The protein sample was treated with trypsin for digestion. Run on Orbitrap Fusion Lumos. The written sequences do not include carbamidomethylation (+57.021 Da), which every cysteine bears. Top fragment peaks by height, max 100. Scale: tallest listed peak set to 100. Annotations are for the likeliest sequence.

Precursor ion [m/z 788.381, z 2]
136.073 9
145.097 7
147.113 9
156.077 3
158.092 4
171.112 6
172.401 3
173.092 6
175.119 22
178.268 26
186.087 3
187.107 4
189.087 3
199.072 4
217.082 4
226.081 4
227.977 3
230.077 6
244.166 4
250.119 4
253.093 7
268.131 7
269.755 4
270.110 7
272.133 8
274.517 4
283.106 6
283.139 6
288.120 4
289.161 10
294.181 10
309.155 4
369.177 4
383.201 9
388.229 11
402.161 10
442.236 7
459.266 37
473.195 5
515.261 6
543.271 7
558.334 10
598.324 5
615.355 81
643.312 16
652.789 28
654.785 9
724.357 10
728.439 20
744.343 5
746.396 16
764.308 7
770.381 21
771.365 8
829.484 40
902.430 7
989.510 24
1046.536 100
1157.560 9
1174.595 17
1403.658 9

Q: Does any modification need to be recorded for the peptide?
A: Negative.

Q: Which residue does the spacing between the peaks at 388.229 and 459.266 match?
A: The gap comes to 71.037. The residue that fits is alanine (A), residue mass 71.037.

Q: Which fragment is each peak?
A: 175.119 y1 +R; 289.161 y2 +N; 388.229 y3 +V; 459.266 y4 +A; 558.334 y5 +V; 615.355 y6 +G; 728.439 y7 +I; 829.484 y8 +T; 989.510 y9 +C; 1046.536 y10 +G; 1174.595 y11 +Q; 1403.658 y13 +DN; 173.092 b2 +AT; 288.120 b3 +D; 402.161 b4 +N; 158.092 y1-NH3; 272.133 y2-NH3; 442.236 y4-NH3; 598.324 y6-NH3; 515.261 y10-NH3^2; 1157.560 y11-NH3; 744.343 y14-NH3^2; 270.110 b3-H2O; 145.097 a2; 171.112 internal IG; 186.087 internal QG; 189.087 internal TD-CO; 199.072 internal TD-H2O; 217.082 internal TD; 230.077 internal DN

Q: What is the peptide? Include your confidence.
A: ATDNQGCTIGVAVNR (confidence 99%)

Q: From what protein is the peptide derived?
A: N-acetyltransferase domain-containing protein (g.15356, A0A1B6GH38, Cuerna arida), residues 59 to 73.